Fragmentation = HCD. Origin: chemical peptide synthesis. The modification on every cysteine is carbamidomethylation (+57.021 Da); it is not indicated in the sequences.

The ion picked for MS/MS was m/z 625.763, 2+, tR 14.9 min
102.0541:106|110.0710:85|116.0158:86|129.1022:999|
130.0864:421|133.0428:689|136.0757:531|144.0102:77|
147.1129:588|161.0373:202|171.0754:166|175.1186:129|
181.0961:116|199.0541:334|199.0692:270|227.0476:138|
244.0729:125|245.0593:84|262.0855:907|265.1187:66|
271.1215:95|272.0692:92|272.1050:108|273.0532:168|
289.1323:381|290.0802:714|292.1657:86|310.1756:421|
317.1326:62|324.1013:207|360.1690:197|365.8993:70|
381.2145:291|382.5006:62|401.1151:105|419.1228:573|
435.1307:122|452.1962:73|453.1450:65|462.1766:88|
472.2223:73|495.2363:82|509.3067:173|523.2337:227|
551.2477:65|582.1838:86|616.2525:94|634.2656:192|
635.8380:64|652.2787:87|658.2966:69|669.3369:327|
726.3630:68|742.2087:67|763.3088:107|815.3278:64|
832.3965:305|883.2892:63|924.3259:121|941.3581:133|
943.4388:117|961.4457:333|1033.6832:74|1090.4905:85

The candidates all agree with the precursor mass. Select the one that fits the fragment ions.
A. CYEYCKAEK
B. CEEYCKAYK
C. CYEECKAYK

B fits best. b and y ions with a match: 4 for A, 13 for B and 11 for C.

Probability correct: 0.99
Labelled peaks:
102.0541 Imm-E
129.1022 y1-H2O
130.0864 y1-NH3
133.0428 a1
136.0757 Imm-Y
147.1129 y1
262.0855 a2
272.0692 b2-H2O
289.1323 internal CK
290.0802 b2
292.1657 y2-H2O
310.1756 y2
324.1013 internal YC
360.1690 internal CKA
381.2145 y3
401.1151 b3-H2O
419.1228 b3
435.1307 internal EYC-H2O
452.1962 internal YCK
453.1450 internal EYC
462.1766 b7-H2O++
472.2223 y7-H2O++
509.3067 y4
523.2337 internal YCKA
582.1838 b4
669.3369 y5
742.2087 b5
832.3965 y6
924.3259 b7-NH3
941.3581 b7
943.4388 y7-H2O
961.4457 y7
1090.4905 y8